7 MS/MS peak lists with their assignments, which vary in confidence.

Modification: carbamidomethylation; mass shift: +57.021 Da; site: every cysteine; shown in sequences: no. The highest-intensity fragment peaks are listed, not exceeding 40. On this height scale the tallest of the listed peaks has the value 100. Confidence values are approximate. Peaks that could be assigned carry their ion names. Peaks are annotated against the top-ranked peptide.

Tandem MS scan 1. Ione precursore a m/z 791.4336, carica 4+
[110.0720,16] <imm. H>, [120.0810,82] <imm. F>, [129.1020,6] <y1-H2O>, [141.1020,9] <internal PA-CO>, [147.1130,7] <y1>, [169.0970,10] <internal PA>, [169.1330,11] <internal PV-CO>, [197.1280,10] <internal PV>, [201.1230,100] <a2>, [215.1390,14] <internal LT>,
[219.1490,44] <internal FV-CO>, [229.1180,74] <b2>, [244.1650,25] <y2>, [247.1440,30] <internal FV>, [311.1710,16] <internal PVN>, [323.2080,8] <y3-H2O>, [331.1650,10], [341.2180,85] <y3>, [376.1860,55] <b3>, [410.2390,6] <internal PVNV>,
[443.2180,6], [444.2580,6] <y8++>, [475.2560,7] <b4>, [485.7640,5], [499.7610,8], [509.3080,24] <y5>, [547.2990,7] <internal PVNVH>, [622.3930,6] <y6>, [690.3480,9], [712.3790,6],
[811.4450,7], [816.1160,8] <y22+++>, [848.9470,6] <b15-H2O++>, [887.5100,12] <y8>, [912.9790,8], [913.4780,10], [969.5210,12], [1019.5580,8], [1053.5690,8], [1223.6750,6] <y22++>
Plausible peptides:
1. DIFVELPVNVHNSHLLTSFLHQIPAPPK	0.90

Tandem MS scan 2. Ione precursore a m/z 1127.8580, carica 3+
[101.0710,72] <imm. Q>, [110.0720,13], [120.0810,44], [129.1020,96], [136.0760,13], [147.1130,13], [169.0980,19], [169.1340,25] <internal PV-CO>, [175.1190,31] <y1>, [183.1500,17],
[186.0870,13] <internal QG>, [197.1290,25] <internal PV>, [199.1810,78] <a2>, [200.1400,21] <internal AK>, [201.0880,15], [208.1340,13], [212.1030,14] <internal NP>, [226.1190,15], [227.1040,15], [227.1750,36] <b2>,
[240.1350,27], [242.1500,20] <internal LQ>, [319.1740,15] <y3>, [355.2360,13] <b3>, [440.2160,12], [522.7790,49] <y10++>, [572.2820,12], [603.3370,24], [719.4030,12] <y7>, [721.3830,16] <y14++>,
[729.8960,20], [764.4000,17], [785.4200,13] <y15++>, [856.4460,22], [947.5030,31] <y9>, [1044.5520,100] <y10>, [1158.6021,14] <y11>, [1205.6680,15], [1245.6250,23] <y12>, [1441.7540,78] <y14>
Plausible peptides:
1. LLQGSSDDAGDGS(ph)ESEIAKPVSNPPMSSILGSR	0.25
2. LLQGSSDDAGDGSES(ph)EIAKPVSNPPMSSILGSR	0.25
3. LLQGSS(ph)DDAGDGSESEIAKPVSNPPMSSILGSR	0.25
4. LLQGS(ph)SDDAGDGSESEIAKPVSNPPMSSILGSR	0.15

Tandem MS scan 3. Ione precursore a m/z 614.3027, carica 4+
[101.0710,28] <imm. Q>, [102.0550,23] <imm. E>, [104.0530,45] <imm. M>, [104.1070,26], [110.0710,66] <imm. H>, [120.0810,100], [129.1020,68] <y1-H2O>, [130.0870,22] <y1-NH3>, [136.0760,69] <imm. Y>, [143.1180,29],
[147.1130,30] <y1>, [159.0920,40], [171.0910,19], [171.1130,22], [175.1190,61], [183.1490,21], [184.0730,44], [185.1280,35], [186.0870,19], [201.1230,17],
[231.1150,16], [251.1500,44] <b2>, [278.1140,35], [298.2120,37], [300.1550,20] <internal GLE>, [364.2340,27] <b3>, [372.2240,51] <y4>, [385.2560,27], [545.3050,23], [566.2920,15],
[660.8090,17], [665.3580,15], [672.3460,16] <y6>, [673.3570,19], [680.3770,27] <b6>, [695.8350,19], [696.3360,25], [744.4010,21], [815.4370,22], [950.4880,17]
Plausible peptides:
1. IHLSTQVDDMGLETEIYHPAGK	0.90

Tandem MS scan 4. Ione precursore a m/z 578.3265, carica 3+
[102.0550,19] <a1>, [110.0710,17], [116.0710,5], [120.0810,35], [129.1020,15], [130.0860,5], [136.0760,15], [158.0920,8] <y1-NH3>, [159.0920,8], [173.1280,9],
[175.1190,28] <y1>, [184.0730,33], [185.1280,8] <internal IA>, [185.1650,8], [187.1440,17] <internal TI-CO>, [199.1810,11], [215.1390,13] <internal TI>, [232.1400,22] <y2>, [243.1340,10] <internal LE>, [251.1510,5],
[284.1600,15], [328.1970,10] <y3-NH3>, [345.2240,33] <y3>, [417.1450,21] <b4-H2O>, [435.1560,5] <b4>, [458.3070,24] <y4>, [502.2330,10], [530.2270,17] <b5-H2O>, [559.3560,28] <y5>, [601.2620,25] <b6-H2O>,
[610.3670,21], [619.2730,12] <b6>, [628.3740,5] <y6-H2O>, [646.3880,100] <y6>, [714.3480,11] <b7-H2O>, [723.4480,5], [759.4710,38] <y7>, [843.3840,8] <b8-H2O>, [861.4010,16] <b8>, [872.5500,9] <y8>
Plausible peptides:
1. ESAM(ox)IALELLSTILGR	0.90

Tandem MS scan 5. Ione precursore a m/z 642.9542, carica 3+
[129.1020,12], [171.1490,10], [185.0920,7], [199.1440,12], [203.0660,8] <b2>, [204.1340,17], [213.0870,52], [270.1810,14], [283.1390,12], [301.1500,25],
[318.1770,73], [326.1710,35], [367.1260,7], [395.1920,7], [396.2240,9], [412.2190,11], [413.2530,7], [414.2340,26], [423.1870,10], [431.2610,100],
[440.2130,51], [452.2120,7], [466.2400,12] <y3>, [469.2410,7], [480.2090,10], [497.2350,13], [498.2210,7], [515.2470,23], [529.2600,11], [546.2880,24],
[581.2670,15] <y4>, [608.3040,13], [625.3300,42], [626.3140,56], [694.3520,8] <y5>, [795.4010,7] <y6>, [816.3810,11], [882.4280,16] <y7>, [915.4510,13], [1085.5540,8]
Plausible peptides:
1. SDDPQKDCVSTIDQYR	0.90

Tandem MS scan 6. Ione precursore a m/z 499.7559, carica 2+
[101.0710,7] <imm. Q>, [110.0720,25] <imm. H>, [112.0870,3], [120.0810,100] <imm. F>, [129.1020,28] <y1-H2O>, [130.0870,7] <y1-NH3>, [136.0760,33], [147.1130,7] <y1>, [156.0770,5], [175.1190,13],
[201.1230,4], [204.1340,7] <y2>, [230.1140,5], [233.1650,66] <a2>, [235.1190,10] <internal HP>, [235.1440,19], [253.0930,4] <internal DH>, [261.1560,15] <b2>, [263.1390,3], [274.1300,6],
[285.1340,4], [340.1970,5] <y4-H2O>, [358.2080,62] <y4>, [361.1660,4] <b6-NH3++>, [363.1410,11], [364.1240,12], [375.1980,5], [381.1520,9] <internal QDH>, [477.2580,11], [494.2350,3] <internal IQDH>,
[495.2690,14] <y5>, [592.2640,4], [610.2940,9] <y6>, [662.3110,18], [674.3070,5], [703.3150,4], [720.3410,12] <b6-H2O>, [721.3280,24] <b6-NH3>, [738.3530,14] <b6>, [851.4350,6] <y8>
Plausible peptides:
1. FIQDHPGGK	0.99

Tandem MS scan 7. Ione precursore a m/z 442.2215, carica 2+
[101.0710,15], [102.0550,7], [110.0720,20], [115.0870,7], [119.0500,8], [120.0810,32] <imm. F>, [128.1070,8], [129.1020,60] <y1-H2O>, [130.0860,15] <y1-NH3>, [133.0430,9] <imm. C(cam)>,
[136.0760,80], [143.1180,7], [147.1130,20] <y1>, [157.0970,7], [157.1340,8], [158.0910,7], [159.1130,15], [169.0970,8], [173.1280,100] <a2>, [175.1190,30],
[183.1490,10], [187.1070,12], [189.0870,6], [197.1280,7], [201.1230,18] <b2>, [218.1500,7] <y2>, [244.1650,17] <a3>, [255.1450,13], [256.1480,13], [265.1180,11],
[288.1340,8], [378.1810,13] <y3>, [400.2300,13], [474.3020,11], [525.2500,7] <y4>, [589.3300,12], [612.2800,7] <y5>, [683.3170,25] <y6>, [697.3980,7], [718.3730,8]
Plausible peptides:
1. TVASFCAK	0.99

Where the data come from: The sample was obtained from Neurospora crassa. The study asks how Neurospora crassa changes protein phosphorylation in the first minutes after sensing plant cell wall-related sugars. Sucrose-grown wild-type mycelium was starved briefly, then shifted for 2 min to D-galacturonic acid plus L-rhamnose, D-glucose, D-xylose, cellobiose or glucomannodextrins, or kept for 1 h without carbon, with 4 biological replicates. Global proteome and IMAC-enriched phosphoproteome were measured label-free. The protein sample was treated with trypsin for digestion. Instrument: Q Exactive.